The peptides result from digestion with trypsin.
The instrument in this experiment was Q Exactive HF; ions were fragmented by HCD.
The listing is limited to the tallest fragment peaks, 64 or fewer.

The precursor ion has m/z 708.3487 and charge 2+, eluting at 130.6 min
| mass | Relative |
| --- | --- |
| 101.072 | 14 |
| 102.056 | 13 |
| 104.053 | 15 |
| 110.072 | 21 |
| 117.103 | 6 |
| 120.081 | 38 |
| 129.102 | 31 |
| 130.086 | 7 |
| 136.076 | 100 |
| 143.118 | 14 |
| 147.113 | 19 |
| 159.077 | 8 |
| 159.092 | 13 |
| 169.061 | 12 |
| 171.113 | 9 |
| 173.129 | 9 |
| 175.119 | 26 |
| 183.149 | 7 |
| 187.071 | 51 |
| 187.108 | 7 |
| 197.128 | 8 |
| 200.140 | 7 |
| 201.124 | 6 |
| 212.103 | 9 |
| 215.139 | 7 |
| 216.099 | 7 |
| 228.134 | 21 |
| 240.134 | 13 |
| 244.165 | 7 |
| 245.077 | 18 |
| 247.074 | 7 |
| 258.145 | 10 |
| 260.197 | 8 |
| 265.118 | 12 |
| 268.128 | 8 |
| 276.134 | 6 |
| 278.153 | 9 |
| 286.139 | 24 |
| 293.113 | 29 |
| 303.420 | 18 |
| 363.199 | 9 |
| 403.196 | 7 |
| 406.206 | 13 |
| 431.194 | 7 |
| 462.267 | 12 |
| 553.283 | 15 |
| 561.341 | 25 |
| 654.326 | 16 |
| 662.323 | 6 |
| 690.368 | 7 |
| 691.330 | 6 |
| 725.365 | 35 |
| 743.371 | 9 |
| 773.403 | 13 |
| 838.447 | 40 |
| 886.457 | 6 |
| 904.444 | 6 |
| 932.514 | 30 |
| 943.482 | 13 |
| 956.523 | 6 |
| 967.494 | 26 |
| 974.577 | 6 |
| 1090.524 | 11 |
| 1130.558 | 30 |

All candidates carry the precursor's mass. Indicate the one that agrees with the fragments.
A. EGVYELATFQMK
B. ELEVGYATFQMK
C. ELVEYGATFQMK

It is A, EGVYELATFQMK.

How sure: 0.99
Fragment ions:
* 136.08 = imm Y
* 187.07 = b2
* 838.45 = y7
* 120.08 = imm F
* 725.37 = y6
* 129.10 = y1-H2O
* 1130.56 = y9
* 293.11 = internal YE
* 967.49 = y8
* 286.14 = b3
* 147.11 = y1
* 654.33 = y5
* 553.28 = y4
* 104.05 = imm M
* 101.07 = imm Q
* 102.06 = a1
* 406.21 = y3
* 169.06 = b2-H2O
* 265.12 = internal YE-CO
* 258.15 = a3
* 278.15 = y2
* 159.08 = a2
* 268.13 = b3-H2O
* 130.09 = y1-NH3
* 431.19 = b4-H2O
* 276.13 = internal FQ
* 691.33 = b6